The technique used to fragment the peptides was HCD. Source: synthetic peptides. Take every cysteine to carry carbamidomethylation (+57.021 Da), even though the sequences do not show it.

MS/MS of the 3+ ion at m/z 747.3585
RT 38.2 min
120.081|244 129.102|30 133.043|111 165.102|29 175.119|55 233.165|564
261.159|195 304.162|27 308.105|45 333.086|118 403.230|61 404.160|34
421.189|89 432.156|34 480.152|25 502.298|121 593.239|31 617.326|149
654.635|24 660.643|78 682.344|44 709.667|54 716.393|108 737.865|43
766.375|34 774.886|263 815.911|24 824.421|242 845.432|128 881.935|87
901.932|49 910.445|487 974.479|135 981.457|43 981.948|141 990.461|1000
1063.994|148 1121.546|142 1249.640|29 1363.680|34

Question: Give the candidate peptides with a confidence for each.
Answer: LFCGDVGQNKFEEVDVVER, probability 0.99

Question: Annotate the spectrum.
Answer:
ion	m/z
immonium F	120.081
immonium C(cam)	133.043
y1	175.119
a2	233.165
b2	261.159
y2	304.162
internal FC	308.105
internal CGD	333.086
y3	403.230
b3	421.189
internal CGDV	432.156
internal FCGD	480.152
y4	502.298
b5	593.239
y5	617.326
y17^3	660.643
y11^2	682.344
y18^3	709.667
y6	716.393
y12-17^2	737.865
y13-17^2	766.375
y13^2	774.886
y14-17^2	815.911
y14^2	824.421
y7	845.432
y15^2	881.935
y16-17^2	901.932
y16^2	910.445
y8	974.479
y17-18^2	981.457
y17-17^2	981.948
y17^2	990.461
y18^2	1063.994
y9	1121.546
y10	1249.640
y11	1363.680